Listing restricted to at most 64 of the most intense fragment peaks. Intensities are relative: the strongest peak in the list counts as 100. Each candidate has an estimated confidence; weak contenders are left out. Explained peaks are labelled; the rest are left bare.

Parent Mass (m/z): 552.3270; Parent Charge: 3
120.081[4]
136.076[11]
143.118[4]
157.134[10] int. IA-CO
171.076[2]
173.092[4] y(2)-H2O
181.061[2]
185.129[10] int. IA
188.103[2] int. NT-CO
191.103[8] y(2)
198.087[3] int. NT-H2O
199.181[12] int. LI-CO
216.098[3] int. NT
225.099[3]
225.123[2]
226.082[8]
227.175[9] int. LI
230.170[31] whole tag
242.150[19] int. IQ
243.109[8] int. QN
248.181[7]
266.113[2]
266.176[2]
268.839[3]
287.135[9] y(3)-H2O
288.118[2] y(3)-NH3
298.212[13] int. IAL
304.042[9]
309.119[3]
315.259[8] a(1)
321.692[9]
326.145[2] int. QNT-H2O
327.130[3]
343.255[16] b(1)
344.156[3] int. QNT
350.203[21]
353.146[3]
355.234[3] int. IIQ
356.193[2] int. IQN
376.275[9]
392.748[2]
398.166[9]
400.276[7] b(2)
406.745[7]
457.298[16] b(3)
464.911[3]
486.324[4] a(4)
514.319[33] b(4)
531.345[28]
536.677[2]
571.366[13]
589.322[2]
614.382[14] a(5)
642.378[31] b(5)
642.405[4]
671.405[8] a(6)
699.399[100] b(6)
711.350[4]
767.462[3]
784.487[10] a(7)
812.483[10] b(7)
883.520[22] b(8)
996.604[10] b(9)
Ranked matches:
* [TMT6plex]-IGGGQGIALIIQNTA - firm, 99%
Modified residues: a TMT 6/10/11-plex tag on the N-terminus | Formula: C70[13C]4H128N19[15N]O22 | Mass error: -1.5 ppm | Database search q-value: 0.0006 | Source protein: 3-ketoacyl-CoA thiolase, mitochondrial (Acaa2, Q8BWT1) | Precursor neutral mass: 1653.959 Da | Cleavage: one end was not made by the enzyme | Stretches of unproven order: I10-N13, T14-A15

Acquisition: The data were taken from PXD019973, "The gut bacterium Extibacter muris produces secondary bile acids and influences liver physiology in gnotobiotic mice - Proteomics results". Sample: Mus musculus. Enzyme used for proteolysis: trypsin. The spectra were recorded on Q Exactive HF.